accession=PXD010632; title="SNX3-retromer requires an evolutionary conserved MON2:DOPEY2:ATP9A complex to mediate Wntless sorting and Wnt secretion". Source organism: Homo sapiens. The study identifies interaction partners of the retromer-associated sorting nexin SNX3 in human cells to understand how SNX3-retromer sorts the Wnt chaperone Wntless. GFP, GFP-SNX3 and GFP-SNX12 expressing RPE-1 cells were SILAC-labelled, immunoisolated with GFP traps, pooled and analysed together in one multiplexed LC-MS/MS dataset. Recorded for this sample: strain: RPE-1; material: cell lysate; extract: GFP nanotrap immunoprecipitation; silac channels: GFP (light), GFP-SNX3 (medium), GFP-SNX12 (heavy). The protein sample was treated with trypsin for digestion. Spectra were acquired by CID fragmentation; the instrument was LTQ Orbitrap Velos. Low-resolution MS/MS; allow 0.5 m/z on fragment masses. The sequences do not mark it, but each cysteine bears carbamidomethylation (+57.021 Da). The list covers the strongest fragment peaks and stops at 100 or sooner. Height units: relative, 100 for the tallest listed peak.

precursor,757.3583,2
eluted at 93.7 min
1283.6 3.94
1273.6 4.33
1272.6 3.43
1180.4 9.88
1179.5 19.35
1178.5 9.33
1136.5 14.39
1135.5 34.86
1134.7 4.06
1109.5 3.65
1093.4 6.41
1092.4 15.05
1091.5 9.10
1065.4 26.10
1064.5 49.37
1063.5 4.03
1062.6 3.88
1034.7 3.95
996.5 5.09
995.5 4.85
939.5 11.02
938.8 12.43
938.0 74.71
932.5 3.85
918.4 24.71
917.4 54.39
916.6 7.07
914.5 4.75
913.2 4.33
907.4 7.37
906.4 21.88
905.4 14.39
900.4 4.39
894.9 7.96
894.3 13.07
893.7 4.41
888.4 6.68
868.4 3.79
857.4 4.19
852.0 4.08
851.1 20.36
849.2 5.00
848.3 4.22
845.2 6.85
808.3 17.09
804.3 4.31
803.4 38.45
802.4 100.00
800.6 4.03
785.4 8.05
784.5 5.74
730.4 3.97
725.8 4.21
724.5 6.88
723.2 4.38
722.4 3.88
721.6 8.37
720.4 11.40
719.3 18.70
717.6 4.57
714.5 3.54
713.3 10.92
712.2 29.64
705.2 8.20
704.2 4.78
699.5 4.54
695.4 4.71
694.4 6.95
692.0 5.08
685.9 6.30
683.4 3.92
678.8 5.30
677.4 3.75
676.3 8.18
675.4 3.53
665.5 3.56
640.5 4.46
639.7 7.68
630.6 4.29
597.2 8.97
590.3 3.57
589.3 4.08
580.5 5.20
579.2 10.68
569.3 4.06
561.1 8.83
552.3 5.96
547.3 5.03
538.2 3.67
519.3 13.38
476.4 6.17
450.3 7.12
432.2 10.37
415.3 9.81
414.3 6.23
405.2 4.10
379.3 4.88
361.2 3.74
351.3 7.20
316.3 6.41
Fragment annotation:
b4-H2O 361.2
b4 379.3
y3 405.2
b5-H2O 432.2
y4 519.3
a6 569.3
b6-H2O 579.2
b6 597.2
y6 705.2
b7 712.2
b7 isotope 713.3
y7-H2O 784.5
y7-NH3 785.4
y7 802.4
y7 isotope 803.4
a9 868.4
y8-NH3 900.4
y8 917.4
y8 isotope 918.4
b10 995.5
y9 1064.5
y9 isotope 1065.4
b11-H2O 1091.5
b11-NH3 1092.4
b11-NH3 isotope 1093.4
b11 1109.5
y10 1135.5
y10 isotope 1136.5
b12 1272.6
Rank 1: SSGFAFDPSVNYSK(+8.01) (confidence 99%)
Backbone bonds with an ion: 8 of 13 | Protein match: E3 ubiquitin-protein ligase TRIM22 (TRIM22, Q8IYM9) | Taxon: Homo sapiens | Observed mass: 1512.702 Da | Residues whose order the peaks leave open: S1-F4, S9-V10, S13-K14